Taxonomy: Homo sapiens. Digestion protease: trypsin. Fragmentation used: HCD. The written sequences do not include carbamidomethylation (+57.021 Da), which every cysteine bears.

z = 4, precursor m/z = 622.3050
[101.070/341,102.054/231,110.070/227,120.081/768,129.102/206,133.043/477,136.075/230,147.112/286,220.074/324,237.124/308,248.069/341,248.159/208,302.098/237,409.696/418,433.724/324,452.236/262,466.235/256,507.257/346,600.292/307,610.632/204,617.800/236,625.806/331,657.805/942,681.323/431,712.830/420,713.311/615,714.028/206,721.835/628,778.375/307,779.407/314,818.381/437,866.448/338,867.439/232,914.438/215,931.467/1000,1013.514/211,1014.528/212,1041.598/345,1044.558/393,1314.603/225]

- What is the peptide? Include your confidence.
  CSVIRDSLLQDGEFSM(ox)DLRTK
Estimated probability: 99%
Close rivals: none found

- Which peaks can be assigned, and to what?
  b8+: 931.467
y11++: 657.805
imm F: 120.081
y12++: 721.835
y12-NH3++: 713.311
a1+: 133.043
b7+: 818.381
y12-H2O++: 712.830
b7++: 409.696
b9+: 1044.558
y8++: 507.257
imm Q: 101.070
b2+: 248.069
y7+: 866.448
y11-CH4SO++: 625.806
y7++: 433.724
a2+: 220.074
y6+: 779.407
y13++: 778.375
y10++: 600.292
y1+: 147.112
b8++: 466.235
internal DGE: 302.098
prec-H2O++++: 617.800
imm E: 102.054
y11+: 1314.603
b8-NH3+: 914.438
y8+: 1013.514
y2+: 248.159
y1-H2O+: 129.102
y18+++: 714.028

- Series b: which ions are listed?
  b2, b7, b8 and b9.